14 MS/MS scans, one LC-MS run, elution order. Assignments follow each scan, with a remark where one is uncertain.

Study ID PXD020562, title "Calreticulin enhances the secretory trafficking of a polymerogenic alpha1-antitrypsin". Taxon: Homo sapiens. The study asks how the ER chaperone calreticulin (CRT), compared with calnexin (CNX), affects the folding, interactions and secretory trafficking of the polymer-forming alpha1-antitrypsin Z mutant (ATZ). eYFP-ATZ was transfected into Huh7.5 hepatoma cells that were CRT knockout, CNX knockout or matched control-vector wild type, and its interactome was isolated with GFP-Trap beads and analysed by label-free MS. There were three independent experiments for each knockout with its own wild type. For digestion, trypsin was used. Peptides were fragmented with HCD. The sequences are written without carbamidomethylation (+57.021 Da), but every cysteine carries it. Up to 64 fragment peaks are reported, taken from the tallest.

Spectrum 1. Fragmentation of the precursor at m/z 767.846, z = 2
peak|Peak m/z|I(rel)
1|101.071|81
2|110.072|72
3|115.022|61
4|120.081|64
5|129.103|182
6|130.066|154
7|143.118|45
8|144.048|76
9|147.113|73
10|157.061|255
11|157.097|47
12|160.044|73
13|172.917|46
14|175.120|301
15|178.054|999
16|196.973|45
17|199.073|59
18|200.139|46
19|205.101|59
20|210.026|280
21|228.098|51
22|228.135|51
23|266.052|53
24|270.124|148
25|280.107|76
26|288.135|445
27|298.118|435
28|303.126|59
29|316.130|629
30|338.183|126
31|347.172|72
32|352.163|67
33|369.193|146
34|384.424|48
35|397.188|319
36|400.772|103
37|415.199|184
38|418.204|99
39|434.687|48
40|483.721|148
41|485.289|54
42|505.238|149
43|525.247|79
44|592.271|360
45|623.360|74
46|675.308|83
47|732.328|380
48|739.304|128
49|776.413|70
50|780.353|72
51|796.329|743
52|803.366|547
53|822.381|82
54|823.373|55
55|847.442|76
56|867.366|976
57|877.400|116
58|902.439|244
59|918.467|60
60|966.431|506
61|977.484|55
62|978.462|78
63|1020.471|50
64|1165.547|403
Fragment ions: no ion series assigned
Rank 1: no peptide assigned

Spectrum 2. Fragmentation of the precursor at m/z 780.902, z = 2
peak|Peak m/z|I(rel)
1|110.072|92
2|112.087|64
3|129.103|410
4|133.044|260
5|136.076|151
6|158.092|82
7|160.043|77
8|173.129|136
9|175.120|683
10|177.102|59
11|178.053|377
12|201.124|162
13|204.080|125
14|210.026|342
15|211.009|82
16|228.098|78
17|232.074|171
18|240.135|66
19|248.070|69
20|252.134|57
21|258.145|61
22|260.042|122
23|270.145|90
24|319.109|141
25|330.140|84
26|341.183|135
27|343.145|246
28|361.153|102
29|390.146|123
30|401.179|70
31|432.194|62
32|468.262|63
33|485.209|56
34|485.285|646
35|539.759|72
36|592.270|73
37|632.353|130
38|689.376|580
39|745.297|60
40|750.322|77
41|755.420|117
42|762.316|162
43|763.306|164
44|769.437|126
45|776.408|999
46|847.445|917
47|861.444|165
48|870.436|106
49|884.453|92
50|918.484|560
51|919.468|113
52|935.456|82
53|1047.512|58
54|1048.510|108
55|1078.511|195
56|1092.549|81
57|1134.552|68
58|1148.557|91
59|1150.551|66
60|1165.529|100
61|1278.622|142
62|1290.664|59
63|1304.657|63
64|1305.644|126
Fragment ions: no ion series assigned
Rank 1: unknown

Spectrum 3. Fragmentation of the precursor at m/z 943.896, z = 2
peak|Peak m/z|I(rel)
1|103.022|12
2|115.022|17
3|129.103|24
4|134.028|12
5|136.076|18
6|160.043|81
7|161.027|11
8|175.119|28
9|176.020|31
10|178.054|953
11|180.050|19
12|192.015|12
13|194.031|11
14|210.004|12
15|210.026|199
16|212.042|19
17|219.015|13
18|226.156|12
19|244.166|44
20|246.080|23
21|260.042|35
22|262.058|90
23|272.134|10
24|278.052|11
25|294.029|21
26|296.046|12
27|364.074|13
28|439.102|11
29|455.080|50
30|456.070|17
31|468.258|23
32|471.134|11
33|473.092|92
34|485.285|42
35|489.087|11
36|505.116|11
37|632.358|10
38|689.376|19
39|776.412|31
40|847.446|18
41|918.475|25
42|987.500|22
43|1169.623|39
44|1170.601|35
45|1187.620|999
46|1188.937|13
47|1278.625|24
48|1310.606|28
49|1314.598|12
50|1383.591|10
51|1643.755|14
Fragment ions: no ion series assigned
Rank 1: no confident match

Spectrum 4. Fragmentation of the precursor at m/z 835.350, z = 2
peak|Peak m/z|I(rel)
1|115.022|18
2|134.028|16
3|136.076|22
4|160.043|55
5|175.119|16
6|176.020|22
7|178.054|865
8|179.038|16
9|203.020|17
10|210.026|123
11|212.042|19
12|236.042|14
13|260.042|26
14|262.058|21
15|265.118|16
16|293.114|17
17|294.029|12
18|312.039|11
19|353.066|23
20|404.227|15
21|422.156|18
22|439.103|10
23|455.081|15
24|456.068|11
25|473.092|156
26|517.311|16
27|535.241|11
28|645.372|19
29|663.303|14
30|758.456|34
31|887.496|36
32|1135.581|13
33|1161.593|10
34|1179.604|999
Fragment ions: no ion series assigned
Rank 1: unknown

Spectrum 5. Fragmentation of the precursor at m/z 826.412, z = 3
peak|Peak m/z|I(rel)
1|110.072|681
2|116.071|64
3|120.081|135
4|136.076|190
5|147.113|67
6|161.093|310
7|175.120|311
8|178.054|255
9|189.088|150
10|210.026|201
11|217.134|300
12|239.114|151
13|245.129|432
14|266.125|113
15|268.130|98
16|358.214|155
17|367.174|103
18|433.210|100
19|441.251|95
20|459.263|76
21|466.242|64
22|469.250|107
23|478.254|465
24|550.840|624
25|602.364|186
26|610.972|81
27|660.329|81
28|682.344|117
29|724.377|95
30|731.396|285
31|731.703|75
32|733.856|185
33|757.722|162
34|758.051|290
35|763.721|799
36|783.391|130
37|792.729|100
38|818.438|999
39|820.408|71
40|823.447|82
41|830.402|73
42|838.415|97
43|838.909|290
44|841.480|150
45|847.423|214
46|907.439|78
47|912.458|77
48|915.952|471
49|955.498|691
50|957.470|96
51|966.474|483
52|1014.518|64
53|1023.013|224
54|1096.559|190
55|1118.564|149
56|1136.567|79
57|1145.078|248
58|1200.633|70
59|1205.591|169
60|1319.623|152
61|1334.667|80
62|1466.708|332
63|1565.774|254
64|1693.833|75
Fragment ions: y1 +R 175.120; y5 602.364; y7 +SE 818.438; y8 +H 955.498; y8^2+ 478.254; y9 +Y 1118.564; y10 +S 1205.591; y11^2+ +N 660.329; y12 +F 1466.708; y12^2+ 733.856; y13 +V 1565.774; y13^2+ 783.391; y14 +Q 1693.833; y14^2+ 847.423; y15^2+ +H 915.952; y16^2+ +T 966.474; y17^2+ +L 1023.013; y18^2+ +F 1096.559; y19^2+ +P 1145.078; y19^3+ 763.721; y20^3+ +S 792.729; b2 +TS 189.088; b4 +PF 433.210; b8 912.458; b14^2+ 830.402; y8-18^2+ 469.250; y14-18^2+ 838.415; y14-17^2+ 838.909; y15-17^2+ 907.439; y16-18^2+ 957.470; y19-17^2+ 1136.567; b3-18 268.130; a2 161.093; precursor-18^3+ 820.408; internal PF-28 217.134; internal TH 239.114; internal PF 245.129; internal HQ 266.125; internal PFL 358.214; internal THQ 367.174; internal PFLT 459.263; internal THQV 466.242; internal PFLTHQ 724.377; Imm-H 110.072; Imm-F 120.081; Imm-Y 136.076
Rank 1: TSPFLTHQVFNSYHSETNIVR (confidence 0.99)
Mods: none; Intensity explained: 79%

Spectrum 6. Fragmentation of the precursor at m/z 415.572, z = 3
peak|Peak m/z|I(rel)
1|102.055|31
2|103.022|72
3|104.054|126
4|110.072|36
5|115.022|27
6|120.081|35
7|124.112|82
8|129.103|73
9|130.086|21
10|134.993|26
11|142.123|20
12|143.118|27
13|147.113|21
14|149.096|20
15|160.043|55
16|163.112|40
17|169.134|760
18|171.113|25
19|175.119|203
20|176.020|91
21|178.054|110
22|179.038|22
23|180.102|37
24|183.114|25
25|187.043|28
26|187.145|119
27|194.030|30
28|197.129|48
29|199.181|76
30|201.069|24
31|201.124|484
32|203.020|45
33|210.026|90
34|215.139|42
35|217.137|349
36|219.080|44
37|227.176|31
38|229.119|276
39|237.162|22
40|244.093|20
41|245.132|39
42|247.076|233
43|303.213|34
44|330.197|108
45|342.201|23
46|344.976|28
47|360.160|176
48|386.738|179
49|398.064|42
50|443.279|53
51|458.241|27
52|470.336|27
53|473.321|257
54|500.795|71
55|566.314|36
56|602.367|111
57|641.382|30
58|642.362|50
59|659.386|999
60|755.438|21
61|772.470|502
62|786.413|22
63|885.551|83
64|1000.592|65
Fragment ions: y1 +R 175.119; y2 +K 303.213; y4 +GL 473.321; y4^2+ 237.162; y5 +E 602.367; y6 +G 659.386; y6^2+ 330.197; y7 +L 772.470; y7^2+ 386.738; y8 +L 885.551; y8^2+ 443.279; y9^2+ +D 500.795; y10^2+ +M 566.314; b2 +LM 245.132; b3 +D 360.160; y6-17 642.362; y7-17 755.438; a2 217.137; internal LG-28 143.118; internal LG 171.113; internal LL-28 199.181; internal DL-28 201.124; internal MD-28 219.080; internal LL 227.176; internal DL 229.119; internal GEG 244.093; internal MD 247.076; internal DLL 342.201; Imm-E 102.055; Imm-M 104.054
Rank 1: LMDLLGEGLKR (confidence 0.99)
Mods: none; Intensity explained: 68%

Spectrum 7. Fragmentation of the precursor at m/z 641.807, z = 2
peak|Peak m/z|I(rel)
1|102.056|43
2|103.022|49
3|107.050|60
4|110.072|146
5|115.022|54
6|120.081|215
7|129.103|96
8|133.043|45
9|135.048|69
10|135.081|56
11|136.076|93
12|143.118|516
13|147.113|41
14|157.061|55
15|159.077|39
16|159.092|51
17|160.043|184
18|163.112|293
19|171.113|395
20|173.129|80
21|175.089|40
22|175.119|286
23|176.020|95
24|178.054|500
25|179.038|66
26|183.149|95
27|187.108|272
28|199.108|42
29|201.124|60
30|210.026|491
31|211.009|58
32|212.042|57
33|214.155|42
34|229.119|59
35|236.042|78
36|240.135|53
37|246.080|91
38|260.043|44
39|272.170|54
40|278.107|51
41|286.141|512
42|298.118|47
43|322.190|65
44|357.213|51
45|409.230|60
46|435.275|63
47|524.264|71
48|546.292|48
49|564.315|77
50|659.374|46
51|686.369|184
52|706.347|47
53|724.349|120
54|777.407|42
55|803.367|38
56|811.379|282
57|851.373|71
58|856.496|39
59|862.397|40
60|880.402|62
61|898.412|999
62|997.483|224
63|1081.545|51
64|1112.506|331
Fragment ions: y1 +R 175.119; y2 +F 322.190; y3 +I 435.275; y4 +E 564.315; y5 +C 724.349; y6 +S 811.379; y7 +S 898.412; y8 +V 997.483; y9 +D 1112.506; b2 +GL 171.113; b3 +D 286.141; y7-18 880.402; a2 143.118; internal VS 187.108; internal LD-28 201.124; internal LD 229.119; Imm-E 102.056; Imm-F 120.081; Imm-C(cam) 133.043
Rank 1: GLDVSSCEIFR (confidence 0.99)
Mods: only the fixed ones; Intensity explained: 53%

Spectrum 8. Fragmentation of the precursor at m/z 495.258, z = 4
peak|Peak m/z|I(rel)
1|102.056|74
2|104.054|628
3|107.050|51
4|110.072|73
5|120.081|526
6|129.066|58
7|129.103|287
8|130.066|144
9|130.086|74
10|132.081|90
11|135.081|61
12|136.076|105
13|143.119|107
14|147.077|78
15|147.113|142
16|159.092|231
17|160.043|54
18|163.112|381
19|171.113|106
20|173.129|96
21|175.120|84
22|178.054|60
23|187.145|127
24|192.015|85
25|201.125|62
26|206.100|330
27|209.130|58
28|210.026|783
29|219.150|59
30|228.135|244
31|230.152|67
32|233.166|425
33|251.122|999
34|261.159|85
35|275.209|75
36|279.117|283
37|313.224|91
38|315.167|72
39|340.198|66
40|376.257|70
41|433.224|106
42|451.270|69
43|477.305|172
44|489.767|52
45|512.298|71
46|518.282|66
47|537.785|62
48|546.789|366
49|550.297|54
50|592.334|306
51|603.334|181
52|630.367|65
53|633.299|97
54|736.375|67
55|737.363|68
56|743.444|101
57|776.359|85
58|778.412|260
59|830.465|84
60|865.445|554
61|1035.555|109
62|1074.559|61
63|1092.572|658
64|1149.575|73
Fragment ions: no ion series assigned
Rank 1: no reliable match
Several fragments fit a peptide of similar m/z: MFIGGLSWDTTKK, 3+, precursor 495.26. Ions: y1 147.113; y2 275.209; b2 279.117; y3 376.257; y4 477.305; y5 592.334; y6 778.412; y7 865.445; y10 1092.572

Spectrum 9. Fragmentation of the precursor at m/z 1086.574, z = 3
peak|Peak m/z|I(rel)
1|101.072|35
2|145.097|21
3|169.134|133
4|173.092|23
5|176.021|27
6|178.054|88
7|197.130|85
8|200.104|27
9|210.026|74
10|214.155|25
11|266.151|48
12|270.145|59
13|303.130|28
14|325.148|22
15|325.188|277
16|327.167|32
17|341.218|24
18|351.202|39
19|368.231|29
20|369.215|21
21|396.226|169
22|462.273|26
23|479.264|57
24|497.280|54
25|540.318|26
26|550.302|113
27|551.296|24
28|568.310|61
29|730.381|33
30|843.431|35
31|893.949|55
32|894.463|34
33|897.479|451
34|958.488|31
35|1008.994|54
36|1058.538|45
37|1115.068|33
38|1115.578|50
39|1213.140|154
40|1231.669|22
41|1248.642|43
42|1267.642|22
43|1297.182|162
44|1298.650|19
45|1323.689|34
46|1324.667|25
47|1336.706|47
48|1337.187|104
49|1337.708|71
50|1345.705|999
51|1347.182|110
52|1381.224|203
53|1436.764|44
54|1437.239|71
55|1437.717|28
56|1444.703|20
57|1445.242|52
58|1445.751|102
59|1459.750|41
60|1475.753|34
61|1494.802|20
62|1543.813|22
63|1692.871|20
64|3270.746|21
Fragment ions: y14 1459.750; y14^2+ 730.381; y16^2+ +PE 843.431; y17^2+ +T 893.949; y18^2+ +E 958.488; y19^2+ +T 1008.994; y20^2+ +V 1058.538; y21^2+ +I 1115.068; y23^2+ +PV 1213.140; y24^2+ +A 1248.642; y25^2+ +P 1297.182; y26^2+ +P 1345.705; y28^2+ +QA 1445.242; y29^2+ +V 1494.802; b2 +TA 173.092; b3 +P 270.145; b4 +V 369.215; b5 +Q 497.280; b6 +A 568.310; b27^2+ 1381.224; y26-18^2+ 1336.706; y26-17^2+ 1337.187; y28-17^2+ 1436.764; b4-18 351.202; b5-18 479.264; b6-18 550.302; a2 145.097; a4 341.218; a6 540.318; internal PV-28 169.134; internal PV 197.130; internal QA 200.104; internal APP 266.151; internal PVQ 325.188; internal APVQ 396.226; internal PPAPV 462.273; Imm-Q 101.072; y21^2+ M+1 1115.578; y28^2+ M+1 1445.751
Rank 1: TAPVQAPPAPVIVTETPEPAMTSGVYRPPGAR (confidence 0.99)
Mods: none; Intensity explained: 73%

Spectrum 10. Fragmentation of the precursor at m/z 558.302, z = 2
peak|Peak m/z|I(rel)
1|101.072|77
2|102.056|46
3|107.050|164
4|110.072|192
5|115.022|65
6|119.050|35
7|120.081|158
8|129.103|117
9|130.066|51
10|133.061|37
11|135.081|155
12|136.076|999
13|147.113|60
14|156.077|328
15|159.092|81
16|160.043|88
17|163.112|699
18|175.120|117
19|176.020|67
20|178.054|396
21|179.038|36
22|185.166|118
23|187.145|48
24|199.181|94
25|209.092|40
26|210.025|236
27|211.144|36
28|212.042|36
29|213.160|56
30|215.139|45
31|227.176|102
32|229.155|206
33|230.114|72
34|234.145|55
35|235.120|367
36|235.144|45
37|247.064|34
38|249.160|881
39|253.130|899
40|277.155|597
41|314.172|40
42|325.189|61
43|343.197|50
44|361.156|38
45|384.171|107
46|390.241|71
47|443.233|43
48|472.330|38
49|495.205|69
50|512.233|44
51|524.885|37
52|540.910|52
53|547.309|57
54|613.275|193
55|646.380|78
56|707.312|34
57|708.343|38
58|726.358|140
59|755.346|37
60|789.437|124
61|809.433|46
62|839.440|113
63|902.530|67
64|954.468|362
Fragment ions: y1 +H 156.077; y2 +P 253.130; y3 +M 384.171; y4 +Q 512.233; y5 +T 613.275; y6 +L 726.358; y7 +L 839.440; b2 +LY 277.155; b3 +L 390.241; y2-18 235.120; y4-17 495.205; y6-18 708.343; a2 249.160; internal LT-28 187.145; internal LL-28 199.181; internal LT 215.139; internal LL 227.176; internal TQ 230.114; internal LTQ-18 325.189; internal LTQ 343.197; internal TQM 361.156; Imm-Q 101.072; Imm-H 110.072; Imm-Y 136.076
Rank 1: LYLLTQMPH (confidence 0.99)
Mods: none; Intensity explained: 57%

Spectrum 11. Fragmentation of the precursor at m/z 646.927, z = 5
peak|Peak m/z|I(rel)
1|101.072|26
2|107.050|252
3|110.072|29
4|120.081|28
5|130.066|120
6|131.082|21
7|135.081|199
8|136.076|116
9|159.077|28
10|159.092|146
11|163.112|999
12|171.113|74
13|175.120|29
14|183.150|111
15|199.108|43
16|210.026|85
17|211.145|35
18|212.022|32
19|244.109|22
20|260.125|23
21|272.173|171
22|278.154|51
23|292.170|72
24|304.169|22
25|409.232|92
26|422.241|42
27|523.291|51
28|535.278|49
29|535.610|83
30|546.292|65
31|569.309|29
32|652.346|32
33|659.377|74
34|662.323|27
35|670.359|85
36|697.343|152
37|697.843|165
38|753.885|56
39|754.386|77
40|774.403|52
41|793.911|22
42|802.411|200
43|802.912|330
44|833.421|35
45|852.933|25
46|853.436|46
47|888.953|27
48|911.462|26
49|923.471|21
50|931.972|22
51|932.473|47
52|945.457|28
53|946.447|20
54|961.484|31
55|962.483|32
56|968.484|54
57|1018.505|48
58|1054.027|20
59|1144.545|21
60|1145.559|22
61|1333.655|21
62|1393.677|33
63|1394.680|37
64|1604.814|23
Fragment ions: y1 +R 175.120; y2 +P 272.173; y14^2+ 753.885; y15^2+ +P 802.411; y25^2+ 1333.655; y26^3+ +E 932.473; b18^2+ 911.462; Imm-Q 101.072; Imm-H 110.072; y14^2+ M+1 754.386; y15^2+ M+1 802.912
Rank 1: SGPPPEHLPSSPLPPHPPSQPCTPELPAGPR (confidence 0.60)

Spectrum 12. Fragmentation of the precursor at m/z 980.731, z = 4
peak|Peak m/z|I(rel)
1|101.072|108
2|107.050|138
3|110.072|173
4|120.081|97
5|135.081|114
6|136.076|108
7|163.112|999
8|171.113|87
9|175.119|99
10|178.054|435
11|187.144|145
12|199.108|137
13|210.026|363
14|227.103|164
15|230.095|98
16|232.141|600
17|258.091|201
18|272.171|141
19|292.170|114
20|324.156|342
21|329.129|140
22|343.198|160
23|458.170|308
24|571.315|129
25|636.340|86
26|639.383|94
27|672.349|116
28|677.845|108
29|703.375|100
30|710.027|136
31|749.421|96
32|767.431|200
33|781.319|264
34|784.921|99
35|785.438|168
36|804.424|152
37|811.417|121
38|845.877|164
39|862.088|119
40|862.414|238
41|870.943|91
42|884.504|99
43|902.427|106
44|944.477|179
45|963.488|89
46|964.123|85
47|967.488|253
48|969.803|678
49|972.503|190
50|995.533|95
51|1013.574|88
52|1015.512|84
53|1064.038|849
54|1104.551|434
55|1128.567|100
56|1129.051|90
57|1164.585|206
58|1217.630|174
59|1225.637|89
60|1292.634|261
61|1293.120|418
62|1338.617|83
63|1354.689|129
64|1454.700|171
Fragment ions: y1 +R 175.119; y2 +G 232.141; y7 703.375; y8 +T 804.424; y9 +Y 967.488; y10 +H 1104.551; y11 +I 1217.630; y12 +H 1354.689; y12^2+ 677.845; y14^2+ +TL 784.921; y16^2+ +GD 870.943; y17^2+ +F 944.477; y19^2+ +AA 1015.512; y20^2+ +P 1064.038; y21^2+ +E 1128.567; y24^2+ +PCA 1292.634; y24^3+ 862.088; y27^3+ +PPE 969.803; b3 +TLQ 343.198; b5 +VE 571.315; b6 +T 672.349; b7 +L 785.438; b8 +V 884.504; y16-17^2+ 862.414; b7-18 767.431; b9-18 995.533; a2 187.144; internal EP-28 199.108; internal EP 227.103; internal PC-28 230.095; internal PC 258.091; internal EPP 324.156; internal PCA 329.129; internal EPCA 458.170; Imm-Q 101.072; Imm-H 110.072; Imm-F 120.081; Imm-Y 136.076
Rank 1: TLQVETLVEPPEPCAEPAAFGDTLHIHYTGSLVDGR (confidence 0.99)
Mods: only the fixed ones; Intensity explained: 61%

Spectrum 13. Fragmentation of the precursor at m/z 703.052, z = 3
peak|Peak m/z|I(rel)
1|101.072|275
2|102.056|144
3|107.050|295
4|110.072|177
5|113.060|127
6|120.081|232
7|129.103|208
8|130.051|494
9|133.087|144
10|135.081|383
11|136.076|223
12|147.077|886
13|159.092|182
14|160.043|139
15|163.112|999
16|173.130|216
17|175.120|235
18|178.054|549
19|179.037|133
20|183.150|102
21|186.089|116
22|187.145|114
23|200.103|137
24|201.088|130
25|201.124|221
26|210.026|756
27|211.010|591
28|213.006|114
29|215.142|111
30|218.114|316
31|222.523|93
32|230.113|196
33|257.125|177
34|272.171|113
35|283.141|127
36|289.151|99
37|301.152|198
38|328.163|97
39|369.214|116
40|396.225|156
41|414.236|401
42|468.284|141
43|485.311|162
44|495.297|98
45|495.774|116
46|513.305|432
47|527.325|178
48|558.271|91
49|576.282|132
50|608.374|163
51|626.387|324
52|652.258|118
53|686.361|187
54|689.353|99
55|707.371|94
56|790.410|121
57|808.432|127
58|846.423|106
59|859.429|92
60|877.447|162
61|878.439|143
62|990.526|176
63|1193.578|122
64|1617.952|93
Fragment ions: no ion series assigned
Rank 1: not identified

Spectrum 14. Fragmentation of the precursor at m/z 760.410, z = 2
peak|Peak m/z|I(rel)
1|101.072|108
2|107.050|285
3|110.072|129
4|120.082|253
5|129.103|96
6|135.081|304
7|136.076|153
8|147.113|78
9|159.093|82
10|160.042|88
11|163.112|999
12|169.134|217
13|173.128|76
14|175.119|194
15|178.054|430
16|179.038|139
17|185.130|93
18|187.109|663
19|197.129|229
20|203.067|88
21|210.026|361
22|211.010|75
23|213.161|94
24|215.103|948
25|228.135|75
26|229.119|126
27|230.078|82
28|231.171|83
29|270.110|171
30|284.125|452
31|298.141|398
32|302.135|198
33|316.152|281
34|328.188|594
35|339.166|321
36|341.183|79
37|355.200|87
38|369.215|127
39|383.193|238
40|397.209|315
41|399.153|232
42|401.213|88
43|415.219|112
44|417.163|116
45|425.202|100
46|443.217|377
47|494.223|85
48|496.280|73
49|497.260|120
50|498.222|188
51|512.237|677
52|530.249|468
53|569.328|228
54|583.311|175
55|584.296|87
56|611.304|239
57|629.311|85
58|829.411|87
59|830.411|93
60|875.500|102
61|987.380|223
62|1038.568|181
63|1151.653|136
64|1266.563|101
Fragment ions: y1 +K 147.113; y8 875.500; y9 +Y 1038.568; y10 +I 1151.653; b3 +GDP 270.110; y1-18 129.103; y2-17 187.109; Imm-Q 101.072; Imm-Y 136.076
Rank 1: GDPVIYSLQVMLGK (confidence 0.90)
Mods: none; Intensity explained: 12%